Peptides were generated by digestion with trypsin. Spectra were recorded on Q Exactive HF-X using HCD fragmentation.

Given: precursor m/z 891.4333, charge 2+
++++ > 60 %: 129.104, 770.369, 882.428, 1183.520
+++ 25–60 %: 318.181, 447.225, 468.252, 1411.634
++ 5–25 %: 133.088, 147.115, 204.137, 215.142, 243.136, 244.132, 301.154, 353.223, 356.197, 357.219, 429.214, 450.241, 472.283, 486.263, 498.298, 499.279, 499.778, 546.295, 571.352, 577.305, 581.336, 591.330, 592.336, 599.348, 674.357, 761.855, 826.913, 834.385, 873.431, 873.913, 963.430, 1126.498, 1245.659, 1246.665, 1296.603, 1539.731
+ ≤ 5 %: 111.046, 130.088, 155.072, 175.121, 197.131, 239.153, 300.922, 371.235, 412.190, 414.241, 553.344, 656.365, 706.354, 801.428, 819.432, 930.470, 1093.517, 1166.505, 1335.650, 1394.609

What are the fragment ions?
{"y1-H2O+": 129.104, "y1-NH3+": 130.088, "y1+": 147.115, "y2+": 204.137, "a2+": 215.142, "b2+": 243.136, "int(KD)": 244.132, "y3-NH3+": 301.154, "y3+": 318.181, "b3-H2O+": 353.223, "int(IKD)": 357.219, "b3+": 371.235, "int(KDLG)": 414.241, "y4-H2O+": 429.214, "y4+": 447.225, "b4-H2O+": 468.252, "b4+": 486.263, "y5+": 546.295, "a5+": 571.352, "b5-H2O+": 581.336, "b5+": 599.348, "b6+": 656.365, "y6+": 674.357, "y13-NH3++": 761.855, "y13++": 770.369, "b7-H2O+": 801.428, "b7+": 819.432, "y14++": 826.913, "y7+": 834.385, "prec-H2O++": 882.428, "b8-H2O+": 930.470, "y8+": 963.430, "y9+": 1126.498, "y10+": 1183.520, "y11+": 1296.603, "b11+": 1335.650, "y12-NH3+": 1394.609, "y12+": 1411.634, "y13+": 1539.731}

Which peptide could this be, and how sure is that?
EIKDLGYEC[+57.0215]QVENGK (prob. 0.99)

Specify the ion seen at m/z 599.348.
At m/z 599.348 the ion is b5+, which denotes the first 5 residues (EIKDL), charge 1+.

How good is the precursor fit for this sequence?
Against the calculated m/z of 891.4224, the error is +12.3 ppm.

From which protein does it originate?
Class I SAM-dependent RNA methyltransferase (MX635_11440, A0A2R8A113, Carnobacterium divergens), residues 21 to 35 (shared; other genes: 2).